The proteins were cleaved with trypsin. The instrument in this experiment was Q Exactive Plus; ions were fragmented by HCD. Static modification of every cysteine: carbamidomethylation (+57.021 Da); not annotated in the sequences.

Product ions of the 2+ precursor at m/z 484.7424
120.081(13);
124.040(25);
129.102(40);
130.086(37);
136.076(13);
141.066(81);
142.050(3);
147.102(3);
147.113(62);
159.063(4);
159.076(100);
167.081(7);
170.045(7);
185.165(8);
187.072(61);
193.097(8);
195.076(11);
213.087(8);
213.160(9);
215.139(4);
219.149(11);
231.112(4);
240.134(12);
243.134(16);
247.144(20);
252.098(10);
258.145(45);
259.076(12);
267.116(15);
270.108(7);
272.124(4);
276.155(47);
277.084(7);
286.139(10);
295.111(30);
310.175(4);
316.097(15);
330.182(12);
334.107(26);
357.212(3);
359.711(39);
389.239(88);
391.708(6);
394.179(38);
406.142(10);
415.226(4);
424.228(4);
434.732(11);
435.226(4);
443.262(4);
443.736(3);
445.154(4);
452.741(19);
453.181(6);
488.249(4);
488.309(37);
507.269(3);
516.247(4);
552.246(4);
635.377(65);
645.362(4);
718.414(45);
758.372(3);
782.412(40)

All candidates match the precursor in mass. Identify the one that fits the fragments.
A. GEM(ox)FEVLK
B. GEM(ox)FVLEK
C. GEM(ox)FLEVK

Choose B, GEM(ox)FVLEK. Number of matched b and y ions: 7 for A, 9 for B and 7 for C.

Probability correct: 99%
Assigned peaks: 120.081 (imm(F)) | 129.102 (y1-H2O) | 130.086 (y1-NH3) | 147.113 (y1) | 159.076 (a2) | 185.165 (internal VL-CO) | 187.072 (b2) | 213.160 (internal VL) | 215.139 (internal LE-CO) | 219.149 (internal FV-CO) | 243.134 (internal LE) | 247.144 (internal FV) | 258.145 (y2-H2O) | 259.076 (internal EM(ox)-H2O) | 267.116 (internal M(ox)F-CO) | 270.108 (b3-CH4SO) | 276.155 (y2) | 277.084 (internal EM(ox)) | 295.111 (internal M(ox)F) | 316.097 (b3-H2O) | 334.107 (b3) | 359.711 (y6-CH4SO 2+) | 389.239 (y3) | 391.708 (y6 2+) | 394.179 (internal M(ox)FV) | 452.741 (precursor-CH4SO 2+) | 488.309 (y4) | 516.247 (b5-CH4SO) | 635.377 (y5) | 718.414 (y6-CH4SO) | 758.372 (b7-CH4SO) | 782.412 (y6)